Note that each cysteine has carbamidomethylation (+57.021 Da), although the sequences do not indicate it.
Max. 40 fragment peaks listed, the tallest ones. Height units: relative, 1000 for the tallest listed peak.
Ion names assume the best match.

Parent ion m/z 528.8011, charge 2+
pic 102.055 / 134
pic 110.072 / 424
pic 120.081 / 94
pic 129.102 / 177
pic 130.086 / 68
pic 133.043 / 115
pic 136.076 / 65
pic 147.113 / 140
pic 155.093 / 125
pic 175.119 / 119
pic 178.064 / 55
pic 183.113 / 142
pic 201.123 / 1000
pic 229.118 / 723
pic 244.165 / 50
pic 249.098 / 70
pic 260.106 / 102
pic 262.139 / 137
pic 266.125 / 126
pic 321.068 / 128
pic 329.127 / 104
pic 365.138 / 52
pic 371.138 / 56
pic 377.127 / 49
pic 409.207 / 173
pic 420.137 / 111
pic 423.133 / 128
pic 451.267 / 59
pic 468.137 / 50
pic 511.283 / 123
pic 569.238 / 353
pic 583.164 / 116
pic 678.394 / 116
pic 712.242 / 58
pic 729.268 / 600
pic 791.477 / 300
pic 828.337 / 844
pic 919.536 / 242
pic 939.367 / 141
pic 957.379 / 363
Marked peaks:
- 175.119: y1
- 451.267: y3
- 678.394: y5
- 791.477: y6
- 919.536: y7
- 266.125: b2
- 249.098: b2-NH3
- 110.072: imm(H)
- 136.076: imm(Y)
Match: HQIVQYLR 99%
PTMs: none
Elemental formula: C48H77N15O12
Calculated monoisotopic mass: 1055.5876 Da
Mass error: +0.0 ppm
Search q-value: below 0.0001
Residues whose order the peaks leave open: V4-Q5, Y6-L7
Apparently also in the isolation window: VEVCCFDK (2+), giving y1 147.113, b2 229.118, y2 262.139, y3 409.207, y4 569.238, y5 729.268, y6 828.337, y7 957.379

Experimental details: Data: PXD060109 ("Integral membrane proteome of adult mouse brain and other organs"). Organism of origin: Mus musculus. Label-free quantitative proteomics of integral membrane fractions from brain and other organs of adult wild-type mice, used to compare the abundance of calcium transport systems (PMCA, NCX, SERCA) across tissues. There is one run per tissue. Sample conditions: genotype: wild type; material: intestine; extract: integral membrane fraction (carbonate-extracted); time: adult. The proteins were cleaved with trypsin.